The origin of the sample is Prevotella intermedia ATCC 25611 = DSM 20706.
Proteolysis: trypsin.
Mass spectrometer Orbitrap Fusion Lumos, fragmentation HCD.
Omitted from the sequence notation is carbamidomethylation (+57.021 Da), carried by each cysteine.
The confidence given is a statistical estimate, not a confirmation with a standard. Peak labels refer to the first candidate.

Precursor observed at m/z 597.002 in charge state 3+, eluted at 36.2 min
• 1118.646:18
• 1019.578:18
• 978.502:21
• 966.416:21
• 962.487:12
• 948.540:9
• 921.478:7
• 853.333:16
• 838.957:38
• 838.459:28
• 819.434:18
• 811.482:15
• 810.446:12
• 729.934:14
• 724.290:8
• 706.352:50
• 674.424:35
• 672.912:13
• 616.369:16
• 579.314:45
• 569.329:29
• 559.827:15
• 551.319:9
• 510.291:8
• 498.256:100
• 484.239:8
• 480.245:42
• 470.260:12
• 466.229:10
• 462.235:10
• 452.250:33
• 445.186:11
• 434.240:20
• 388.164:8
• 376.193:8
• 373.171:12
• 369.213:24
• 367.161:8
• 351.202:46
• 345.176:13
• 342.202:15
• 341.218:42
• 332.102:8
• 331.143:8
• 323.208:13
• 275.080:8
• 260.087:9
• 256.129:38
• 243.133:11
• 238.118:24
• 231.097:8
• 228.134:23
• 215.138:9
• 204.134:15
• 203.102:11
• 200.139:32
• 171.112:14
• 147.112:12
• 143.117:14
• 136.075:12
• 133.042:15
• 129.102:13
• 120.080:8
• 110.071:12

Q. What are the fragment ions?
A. y1 (147.112), y2 (204.134), y3 (351.202), y6 (674.424), y7 (811.482), y8 (948.540), y9 (1019.578), y9(2+) (510.291), y10 (1118.646), y10(2+) (559.827), y11(2+) (616.369), y12(2+) (672.912), y13(2+) (729.934), y15(2+) (838.459), b2 (171.112), b3 (331.143), b4 (445.186), y1-H2O (129.102), y10-NH3(2+) (551.319), a2 (143.117), internal GCN (332.102), internal NLI (341.218), internal CNL (388.164), Imm-H (110.071), Imm-F (120.080), Imm-C(cam) (133.042), y15(2+) iso1 (838.957)

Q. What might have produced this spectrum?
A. LGCNLIVAHHPLIFGK
Certainty: 99%

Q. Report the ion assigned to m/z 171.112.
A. The peak at m/z 171.112 comes from b2, that is, the first 2 residues (LG), charge 1+.

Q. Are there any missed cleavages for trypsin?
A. No, none.